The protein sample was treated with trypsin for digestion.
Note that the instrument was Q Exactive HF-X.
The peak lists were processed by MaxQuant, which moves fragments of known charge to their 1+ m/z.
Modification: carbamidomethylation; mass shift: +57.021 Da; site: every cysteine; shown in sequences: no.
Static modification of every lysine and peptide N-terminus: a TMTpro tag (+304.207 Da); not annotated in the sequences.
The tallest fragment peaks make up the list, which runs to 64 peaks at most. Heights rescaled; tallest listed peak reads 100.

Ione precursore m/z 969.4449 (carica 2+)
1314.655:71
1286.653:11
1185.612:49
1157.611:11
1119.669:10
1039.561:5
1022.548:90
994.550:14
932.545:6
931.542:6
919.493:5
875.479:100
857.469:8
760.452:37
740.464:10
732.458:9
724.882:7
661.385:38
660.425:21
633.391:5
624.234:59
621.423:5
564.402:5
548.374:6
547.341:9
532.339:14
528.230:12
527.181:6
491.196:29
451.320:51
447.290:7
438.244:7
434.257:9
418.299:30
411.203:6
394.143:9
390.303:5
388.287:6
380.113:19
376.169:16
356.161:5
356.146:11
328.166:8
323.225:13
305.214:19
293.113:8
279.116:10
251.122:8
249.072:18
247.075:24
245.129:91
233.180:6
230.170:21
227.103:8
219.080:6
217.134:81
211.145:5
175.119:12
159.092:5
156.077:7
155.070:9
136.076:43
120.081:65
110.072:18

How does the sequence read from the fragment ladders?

The precursor, m/z 969.4449 with charge state 2+, has neutral mass 1936.875 Da.

We read the y series from the C-terminus, starting from water plus a proton (19.018):
y2 249.072: +230.054 = maybe D + D
y3 380.113: +131.041 = M
y4 527.181: +147.068 = F
y5 624.234: +97.053 = P
Gap between the last y ion and the whole peptide (MH+): 1313.65 = a gap that this step does not resolve

b ladder from the N-terminus, baseline proton = 1.007:
b1 418.299: +417.292 = L/I with the terminal +304.21
b2 532.339: +114.040 = N
b3 661.385: +129.046 = E
b4 760.452: +99.067 = V
b5 875.479: +115.027 = D
b6 1022.548: +147.069 = F
b7 1185.612: +163.064 = Y
b8 1314.655: +129.043 = E

These singly charged ions give only part of the sequence: LNEVDFYEPFM<gap 230.054>. Mass does not tell L from I, so L stands for either.

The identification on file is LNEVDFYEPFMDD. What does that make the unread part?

DD weighs 230.054, for the gap of 230.054.
Its calculated mass is 1936.873 Da, and the precursor gives 1936.875.

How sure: near certain, 99%
Peak labels: 120.08: immonium F, 136.08: immonium Y, 217.13: int(PF-CO), 219.08: int(MD-CO), 227.10: int(EP), 245.13: int(PF), 247.08: int(MD), 249.07: y_2+, 251.12: int(FM-CO), 279.12: int(FM), 293.11: int(YE), 305.21: whole tag, 376.17: int(PFM), 380.11: y_3+, 390.30: a_1+, 394.14: int(FMD), 418.30: b_1+, 491.20: int(PFMD), 527.18: y_4+, 532.34: b_2+, 624.23: y_5+, 633.39: a_3+, 661.39: b_3+, 732.46: a_4+, 760.45: b_4+, 857.47: b_5-H2O+, 875.48: b_5+, 994.55: a_6+, 1022.55: b_6+, 1157.61: a_7+, 1185.61: b_7+, 1286.65: a_8+, 1314.66: b_8+